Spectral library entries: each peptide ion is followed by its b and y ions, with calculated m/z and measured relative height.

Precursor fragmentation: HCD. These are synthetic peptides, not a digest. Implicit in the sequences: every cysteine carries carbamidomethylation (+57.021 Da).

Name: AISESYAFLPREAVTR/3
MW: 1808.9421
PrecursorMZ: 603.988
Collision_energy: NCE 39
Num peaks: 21
175.1190 28 y1
185.1284 21 b2
272.1605 4 b3
276.1666 3 y2
375.2350 1 y3
414.7379 10 y7^2
446.2722 12 y4
471.2800 5 y8^2
544.8142 9 y9^2
575.3148 5 y5
580.3328 19 y10^2
661.8644 17 y11^2
705.3804 52 y12^2
769.9017 16 y13^2
813.4177 100 y14^2
818.4225 2 b15^2
828.4686 5 y7
869.9598 1 y15^2
941.5527 2 y8
1088.6211 1 y9
1235.6418 1 b11

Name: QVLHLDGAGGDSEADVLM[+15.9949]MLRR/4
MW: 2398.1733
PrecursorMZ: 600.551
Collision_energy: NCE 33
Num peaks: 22
175.1190 43 y1
228.1343 22 b2
417.2179 11 y10^3
467.7699 25 y7^2
478.2773 25 b4
525.2833 39 y8^2
560.8019 100 y9^2
591.3613 12 b5
625.3232 49 y10^2
668.8392 67 y11^2
686.9947 26 y19^3
706.3882 23 b6
726.3527 27 y12^2
754.8634 28 y13^2
763.4097 56 b7
783.3741 62 y14^2
834.4468 35 b8
835.4641 17 y6
847.4034 25 y16^2
904.9169 17 y17^2
961.4589 21 y18^2
1063.5167 12 b11

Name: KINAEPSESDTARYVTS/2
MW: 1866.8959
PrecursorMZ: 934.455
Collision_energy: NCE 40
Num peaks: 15
207.0975 8 y2
242.1863 15 b2
356.2292 13 b3
427.2664 10 b4
556.3090 17 b5
625.3304 9 y5
656.8044 2 y12^2
696.3675 17 y6
797.4152 98 y7
912.4421 11 y8
999.4742 31 y9
1128.5167 10 y10
1215.5488 14 y11
1312.6016 100 y12
1441.6442 5 y13

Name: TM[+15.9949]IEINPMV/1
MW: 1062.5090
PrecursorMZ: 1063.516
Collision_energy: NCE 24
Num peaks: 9
346.1795 16 y3
362.1744 21 b3
460.2224 56 y4
491.2170 48 b4
573.3065 11 y5
604.3011 53 b5
718.3440 100 b6
815.4332 10 y7
946.4373 22 b8

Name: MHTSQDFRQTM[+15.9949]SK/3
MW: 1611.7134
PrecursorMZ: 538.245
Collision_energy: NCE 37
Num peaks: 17
147.1128 22 y1
234.1448 21 y2
269.1067 100 b2
370.1544 10 b3
381.1802 4 y3
457.2317 42 y7^2
482.2279 3 y4
578.7744 6 y9^2
610.2865 6 y5
622.2904 12 y10^2
672.8143 23 y11^2
700.2719 3 b6
741.3437 3 y12^2
766.3876 3 y6
913.4560 5 y7
1028.4829 5 y8
1243.5736 3 y10